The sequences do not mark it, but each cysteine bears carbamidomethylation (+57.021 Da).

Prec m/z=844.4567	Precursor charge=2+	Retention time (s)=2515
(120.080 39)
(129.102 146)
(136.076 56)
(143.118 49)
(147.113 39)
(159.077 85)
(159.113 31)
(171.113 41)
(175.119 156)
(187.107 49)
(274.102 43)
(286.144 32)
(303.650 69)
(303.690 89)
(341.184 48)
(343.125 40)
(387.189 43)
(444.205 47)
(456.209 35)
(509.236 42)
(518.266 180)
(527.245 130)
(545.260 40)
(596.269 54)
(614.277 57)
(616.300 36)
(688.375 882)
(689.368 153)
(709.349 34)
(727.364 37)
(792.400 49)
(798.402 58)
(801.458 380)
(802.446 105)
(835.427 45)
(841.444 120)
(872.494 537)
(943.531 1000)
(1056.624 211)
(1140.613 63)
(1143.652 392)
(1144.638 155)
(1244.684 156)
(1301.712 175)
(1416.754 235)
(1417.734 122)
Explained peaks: y1 = 175.119; y4 = 518.266; y6 = 688.375; y7 = 801.458; y8 = 872.494; y9 = 943.531; y10 = 1056.624; y11 = 1143.652; y12 = 1244.684; y13 = 1301.712; y14 = 1416.754; b2 = 159.077; b4 = 387.189; b5 = 444.205; b6 = 545.260; b6-H2O = 527.245; b7-H2O = 614.277; b8-H2O = 727.364; b9-H2O = 798.402; internal GL-CO = 143.118; internal GL = 171.113; internal N(deam)GT = 274.102
Call: TGLN(deam)GTSIAAIGITNQR (99%)
Modifications: deamidation on N4
Bond coverage: 12 of 16
Stretches of unproven order: T1-G2, G12-I13, T14-Q16

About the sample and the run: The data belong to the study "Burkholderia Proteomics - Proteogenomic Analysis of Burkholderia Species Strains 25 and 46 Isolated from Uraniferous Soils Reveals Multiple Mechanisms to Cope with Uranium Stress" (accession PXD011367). The biological material was derived from Burkholderia sp. H5.7(2011). Conditions of this sample: strain: SRS-46; genome: SAMN08567954; material: cells; treatment: uranyl nitrate; dose: 1000 µM uranium; time: 1 day; medium: 4 M medium with 0.04% yeast extract. Protease for the digest: trypsin. Data acquired on Q Exactive.